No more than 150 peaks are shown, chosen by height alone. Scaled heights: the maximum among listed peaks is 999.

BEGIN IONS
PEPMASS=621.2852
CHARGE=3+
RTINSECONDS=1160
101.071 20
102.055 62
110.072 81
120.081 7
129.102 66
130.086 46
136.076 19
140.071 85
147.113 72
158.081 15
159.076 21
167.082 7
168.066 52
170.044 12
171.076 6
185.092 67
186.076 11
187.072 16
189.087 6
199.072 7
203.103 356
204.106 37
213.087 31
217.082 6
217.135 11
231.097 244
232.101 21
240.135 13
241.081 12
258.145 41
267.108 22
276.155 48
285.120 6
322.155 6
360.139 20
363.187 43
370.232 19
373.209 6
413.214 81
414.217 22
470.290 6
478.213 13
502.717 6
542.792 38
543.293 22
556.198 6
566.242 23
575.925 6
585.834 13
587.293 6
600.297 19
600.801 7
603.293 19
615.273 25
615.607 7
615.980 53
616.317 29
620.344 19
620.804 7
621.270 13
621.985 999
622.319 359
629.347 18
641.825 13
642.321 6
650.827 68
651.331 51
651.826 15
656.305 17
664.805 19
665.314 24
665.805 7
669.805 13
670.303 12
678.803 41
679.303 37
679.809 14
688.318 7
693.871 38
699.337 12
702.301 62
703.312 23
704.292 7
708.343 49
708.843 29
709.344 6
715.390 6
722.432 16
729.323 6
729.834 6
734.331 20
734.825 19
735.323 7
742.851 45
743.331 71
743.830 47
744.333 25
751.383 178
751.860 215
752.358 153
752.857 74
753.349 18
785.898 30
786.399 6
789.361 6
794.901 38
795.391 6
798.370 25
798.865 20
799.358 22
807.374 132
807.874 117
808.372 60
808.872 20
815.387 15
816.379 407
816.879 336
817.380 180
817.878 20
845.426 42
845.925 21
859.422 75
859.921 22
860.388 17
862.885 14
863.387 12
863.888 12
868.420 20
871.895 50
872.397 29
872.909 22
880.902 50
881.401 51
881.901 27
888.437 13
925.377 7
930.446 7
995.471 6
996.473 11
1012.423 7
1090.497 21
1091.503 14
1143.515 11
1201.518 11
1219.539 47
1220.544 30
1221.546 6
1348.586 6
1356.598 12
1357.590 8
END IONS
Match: TEESDTDRLLSSDHEK
Certainty: high
Mods: none
Error: +0.0 ppm
Explained intensity: 53%
Cleavages seen: 13 of 15
Residues whose order the peaks leave open: R8-L9, S12-D13
What each peak is:
102.055	imm(E)
110.072	imm(H)
129.102	y1-H2O+
130.086	y1-NH3+
147.113	y1+
189.087	internal ES-CO
199.072	internal ES-H2O
203.103	a2+
204.106	a2+ isotope
213.087	b2-H2O+
217.082	internal ES
231.097	b2+
232.101	b2+ isotope
258.145	y2-H2O+
267.108	internal HE
276.155	y2+
360.139	b3+
413.214	y3+
414.217	y3+ isotope
542.792	y9++
543.293	y9++ isotope
600.297	y10++
600.801	y10++ isotope
615.273	y5+
641.825	y11-H2O++
642.321	y11-H2O++ isotope
650.827	y11++
651.331	y11++ isotope
699.337	y12-H2O++
702.301	y6+
708.343	y12++
708.843	y12++ isotope
709.344	y12++ 2nd isotope
742.851	y13-H2O++
751.860	y13++
752.358	y13++ isotope
752.857	y13++ 2nd isotope
798.370	y7-NH3+
807.374	y14-H2O++
807.874	y14-H2O++ isotope
808.372	y14-H2O++ 2nd isotope
808.872	y14-H2O++ 3rd isotope
815.387	y7+
816.379	y14++
816.879	y14++ isotope
817.380	y14++ 2nd isotope
817.878	y14++ 3rd isotope
871.895	y15-H2O++
872.397	y15-H2O++ isotope
880.902	y15++
881.401	y15++ isotope
881.901	y15++ 2nd isotope
1143.515	b10-NH3+

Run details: Taxonomy: Homo sapiens. Sample conditions: method: Q Exactive, LC-MS/MS. The digest was prepared with trypsin. The fragments were produced by HCD.